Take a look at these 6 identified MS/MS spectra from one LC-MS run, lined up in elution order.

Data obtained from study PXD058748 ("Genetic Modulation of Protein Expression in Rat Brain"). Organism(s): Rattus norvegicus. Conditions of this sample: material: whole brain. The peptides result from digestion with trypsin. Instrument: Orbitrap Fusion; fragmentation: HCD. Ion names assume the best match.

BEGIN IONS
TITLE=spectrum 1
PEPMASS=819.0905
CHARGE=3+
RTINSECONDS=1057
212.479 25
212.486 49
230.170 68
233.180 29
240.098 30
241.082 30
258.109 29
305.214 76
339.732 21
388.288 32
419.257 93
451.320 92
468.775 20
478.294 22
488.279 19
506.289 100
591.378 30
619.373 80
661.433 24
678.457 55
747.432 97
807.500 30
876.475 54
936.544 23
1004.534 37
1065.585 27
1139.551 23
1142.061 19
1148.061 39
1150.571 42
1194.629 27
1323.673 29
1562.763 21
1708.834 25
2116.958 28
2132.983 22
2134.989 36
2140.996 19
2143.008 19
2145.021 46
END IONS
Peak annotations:
- 240.098: QE-H2O internal
- 258.109: QE internal
- 305.214: intact tag
- 339.732: y(3)^2+
- 419.257: b(1)
- 451.320: y(1)
- 468.775: y(5)^2+
- 478.294: a(2)
- 488.279: b(2)-H2O
- 506.289: b(2)
- 591.378: a(3)
- 619.373: b(3)
- 661.433: y(3)-NH3
- 678.457: y(3)
- 747.432: b(4)
- 807.500: y(4)
- 876.475: b(5)
- 936.544: y(5)
- 1004.534: b(6)
- 1065.585: y(6)
- 1194.629: y(7)
- 1323.673: y(8)
- 1562.763: y(10)-NH3
- 1708.834: y(11)
ID: (tmtpro)-NSLQEQQEEEEEARK(tmtpro) (almost certain, 99%)
Residues the ladder does not order: A13-R14

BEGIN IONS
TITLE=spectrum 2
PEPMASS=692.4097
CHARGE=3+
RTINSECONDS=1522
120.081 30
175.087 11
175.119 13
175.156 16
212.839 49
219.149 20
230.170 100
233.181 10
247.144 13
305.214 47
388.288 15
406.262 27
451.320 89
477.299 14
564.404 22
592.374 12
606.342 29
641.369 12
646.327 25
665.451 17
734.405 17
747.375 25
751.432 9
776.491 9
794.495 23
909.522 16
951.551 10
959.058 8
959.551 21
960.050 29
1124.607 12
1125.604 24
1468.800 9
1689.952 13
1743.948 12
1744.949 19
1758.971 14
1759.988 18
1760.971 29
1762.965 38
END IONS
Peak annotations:
- 305.214: intact tag
- 406.262: b(1)
- 451.320: y(1)
- 477.299: b(2)
- 564.404: y(2)
- 606.342: b(3)
- 641.369: b(6)^2+
- 665.451: y(3)
- 734.405: b(4)
- 776.491: y(4)-H2O
- 794.495: y(4)
- 909.522: y(5)
ID: (tmtpro)-TAEQK(tmtpro)DETLK(tmtpro) (almost certain, 99%)
Residues the ladder does not order: none

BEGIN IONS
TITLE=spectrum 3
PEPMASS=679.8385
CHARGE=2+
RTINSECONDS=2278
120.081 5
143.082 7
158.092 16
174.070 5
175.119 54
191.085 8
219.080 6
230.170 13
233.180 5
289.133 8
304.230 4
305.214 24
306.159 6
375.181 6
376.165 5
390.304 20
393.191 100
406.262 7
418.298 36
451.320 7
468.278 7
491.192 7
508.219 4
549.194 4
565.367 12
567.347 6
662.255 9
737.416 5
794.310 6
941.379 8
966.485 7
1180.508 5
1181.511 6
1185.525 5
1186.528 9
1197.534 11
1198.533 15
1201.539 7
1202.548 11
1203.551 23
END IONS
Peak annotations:
- 120.081: imm. F
- 158.092: y(1)-NH3
- 175.119: y(1)
- 191.085: SM-CO internal
- 219.080: SM internal
- 289.133: y(2)-NH3
- 305.214: intact tag
- 306.159: y(2)
- 375.181: y(3)-H2O
- 376.165: y(3)-NH3
- 390.304: a(1)
- 393.191: y(3)
- 418.298: b(1)
- 491.192: y(4)-NH3
- 508.219: y(4)
- 565.367: b(2)
- 662.255: y(6)-NH3
- 737.416: b(4)
- 794.310: y(7)
- 941.379: y(8)
- 966.485: b(6)
ID: (tmtpro)-IFDGNDSMR (almost certain, 99%)
Residues the ladder does not order: D3-G4

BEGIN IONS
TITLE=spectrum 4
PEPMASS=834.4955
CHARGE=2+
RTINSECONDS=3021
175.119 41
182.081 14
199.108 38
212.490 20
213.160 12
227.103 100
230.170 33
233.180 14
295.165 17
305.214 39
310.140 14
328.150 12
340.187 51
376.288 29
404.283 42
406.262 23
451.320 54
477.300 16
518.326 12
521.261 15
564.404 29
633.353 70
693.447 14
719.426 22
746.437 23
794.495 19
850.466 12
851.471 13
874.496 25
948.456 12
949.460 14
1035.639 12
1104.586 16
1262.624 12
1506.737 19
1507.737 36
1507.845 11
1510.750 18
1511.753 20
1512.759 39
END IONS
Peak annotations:
- 305.214: intact tag
- 376.288: a(1)
- 404.283: b(1)
- 451.320: y(1)
- 518.326: b(2)
- 564.404: y(2)
- 633.353: b(3)
- 693.447: y(3)
- 746.437: b(4)
- 794.495: y(4)
- 874.496: b(5)
- 1035.639: y(6)
- 1104.586: b(7)
ID: (tmtpro)-VNDLQTELK(tmtpro) (almost certain, 99%)
Residues the ladder does not order: none

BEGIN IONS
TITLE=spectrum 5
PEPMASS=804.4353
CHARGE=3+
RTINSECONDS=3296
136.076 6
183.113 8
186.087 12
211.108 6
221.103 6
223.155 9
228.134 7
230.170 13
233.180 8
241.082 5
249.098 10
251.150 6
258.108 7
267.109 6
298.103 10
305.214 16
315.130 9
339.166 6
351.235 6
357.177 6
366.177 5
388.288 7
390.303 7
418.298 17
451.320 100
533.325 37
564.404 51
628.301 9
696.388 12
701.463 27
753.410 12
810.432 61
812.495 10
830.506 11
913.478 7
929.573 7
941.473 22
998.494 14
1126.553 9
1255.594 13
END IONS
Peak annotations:
- 136.076: imm. Y
- 186.087: GQ internal
- 223.155: HI-CO internal
- 228.134: VQ internal
- 249.098: EH-H2O internal
- 251.150: HI internal
- 258.108: QE internal
- 267.109: EH internal
- 305.214: intact tag
- 315.130: GQE internal
- 339.166: QEV-H2O internal
- 351.235: y(3)^2+
- 357.177: QEV internal
- 366.177: VEH internal
- 390.303: a(1)
- 418.298: b(1)
- 451.320: y(1)
- 533.325: b(2)
- 564.404: y(2)
- 696.388: b(3)
- 701.463: y(3)
- 753.410: b(4)
- 810.432: b(5)
- 812.495: y(4)-H2O
- 830.506: y(4)
- 913.478: a(6)
- 929.573: y(5)
- 941.473: b(6)
- 998.494: b(7)
- 1126.553: b(8)
- 1255.594: b(9)
ID: (tmtpro)-LDYGGMGQEVQVEHIK(tmtpro) (almost certain, 99%)
Residues the ladder does not order: V10-Q11

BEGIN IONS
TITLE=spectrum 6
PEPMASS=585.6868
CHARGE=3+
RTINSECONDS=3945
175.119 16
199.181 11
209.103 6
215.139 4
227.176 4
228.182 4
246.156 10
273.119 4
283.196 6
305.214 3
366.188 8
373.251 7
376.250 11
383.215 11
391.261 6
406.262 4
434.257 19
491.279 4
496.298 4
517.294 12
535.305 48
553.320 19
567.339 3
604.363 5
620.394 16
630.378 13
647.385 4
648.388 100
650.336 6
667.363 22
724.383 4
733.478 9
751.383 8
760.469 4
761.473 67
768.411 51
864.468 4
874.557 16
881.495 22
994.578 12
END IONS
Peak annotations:
- 175.119: y(1)
- 199.181: LI-CO internal
- 209.103: HA internal
- 215.139: TL internal
- 227.176: LI internal
- 246.156: y(2)
- 273.119: TNG internal
- 305.214: intact tag
- 366.188: y(3)-NH3
- 383.215: y(3)
- 406.262: a(1)
- 434.257: b(1)
- 496.298: y(4)
- 517.294: b(2)-H2O
- 535.305: b(2)
- 553.320: y(5)
- 620.394: a(3)
- 630.378: b(3)-H2O
- 648.388: b(3)
- 650.336: y(6)-NH3
- 667.363: y(6)
- 733.478: a(4)
- 751.383: y(7)-NH3
- 761.473: b(4)
- 768.411: y(7)
- 864.468: y(8)-NH3
- 874.557: b(5)
- 881.495: y(8)
- 994.578: y(9)
ID: (tmtpro)-ETLILITNGLHAR (almost certain, 99%)
Residues the ladder does not order: none